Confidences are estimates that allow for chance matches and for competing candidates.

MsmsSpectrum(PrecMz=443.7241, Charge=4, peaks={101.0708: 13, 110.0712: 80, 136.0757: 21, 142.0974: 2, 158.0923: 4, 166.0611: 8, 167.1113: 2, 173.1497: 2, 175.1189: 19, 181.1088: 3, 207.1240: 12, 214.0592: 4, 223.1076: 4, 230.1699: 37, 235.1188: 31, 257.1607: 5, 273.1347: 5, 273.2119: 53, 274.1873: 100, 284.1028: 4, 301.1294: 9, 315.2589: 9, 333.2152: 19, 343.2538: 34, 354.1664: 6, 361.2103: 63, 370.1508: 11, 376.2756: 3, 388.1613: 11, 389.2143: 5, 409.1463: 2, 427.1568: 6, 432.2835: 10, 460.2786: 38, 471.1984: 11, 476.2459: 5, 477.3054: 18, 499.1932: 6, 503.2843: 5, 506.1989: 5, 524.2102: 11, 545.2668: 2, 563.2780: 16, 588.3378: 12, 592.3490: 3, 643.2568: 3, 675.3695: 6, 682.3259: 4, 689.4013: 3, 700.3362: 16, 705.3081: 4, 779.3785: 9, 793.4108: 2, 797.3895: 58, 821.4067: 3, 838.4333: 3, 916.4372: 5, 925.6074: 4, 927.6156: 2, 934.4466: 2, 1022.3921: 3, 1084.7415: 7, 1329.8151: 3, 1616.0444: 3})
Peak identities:
imm(Q): 101.0708
imm(H): 110.0712
imm(Y): 136.0757
y(1)-NH3: 158.0923
y(1): 175.1189
int(HP-CO): 207.1240
intact tag: 230.1699
int(HP): 235.1188
y(2)-NH3: 257.1607
y(5)-H2O(2+): 273.1347
y(2): 274.1873
int(YH): 301.1294
a(1): 333.2152
b(1): 361.2103
int(SYH-H2O): 370.1508
int(SYH): 388.1613
y(3): 389.2143
int(HSSD): 427.1568
a(2): 432.2835
b(2): 460.2786
y(4): 476.2459
int(PHSSD): 524.2102
y(5)-H2O: 545.2668
y(5): 563.2780
b(3): 588.3378
b(4): 675.3695
y(6)-H2O: 682.3259
y(6): 700.3362
y(7)-H2O: 779.3785
y(7): 797.3895
b(5)-NH3: 821.4067
b(5): 838.4333
y(8)-H2O: 916.4372
y(8): 934.4466
Top candidate: [+229.1629]-MVQSYHPHSSDVR (prob. 99%)
Modified residues: a TMT 6/10/11-plex tag on the N-terminus
Formula: C73[13C]4H119N22[15N]O23S
Theoretical neutral mass: 1770.8674 Da
Precursor mass error: -0.1 ppm
Share of listed intensity explained: 75%
Bonds covered: 12 of 12
Protein: WD repeat-containing protein 47 (WDR47, O94967)
Taxon: Homo sapiens
Observed mass: 1770.867 Da
Order not shown by the fragments: none

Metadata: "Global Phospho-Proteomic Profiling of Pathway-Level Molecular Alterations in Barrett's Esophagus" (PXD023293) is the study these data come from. The sample originates from Homo sapiens. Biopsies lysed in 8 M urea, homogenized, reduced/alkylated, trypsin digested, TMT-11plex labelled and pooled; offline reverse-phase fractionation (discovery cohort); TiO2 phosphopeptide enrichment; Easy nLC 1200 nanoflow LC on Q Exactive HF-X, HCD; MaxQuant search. Enzyme: trypsin. The peptides were measured on Q Exactive HF-X. Peaks come from MaxQuant's processed lists, in which most multiply charged fragments are given as 1+.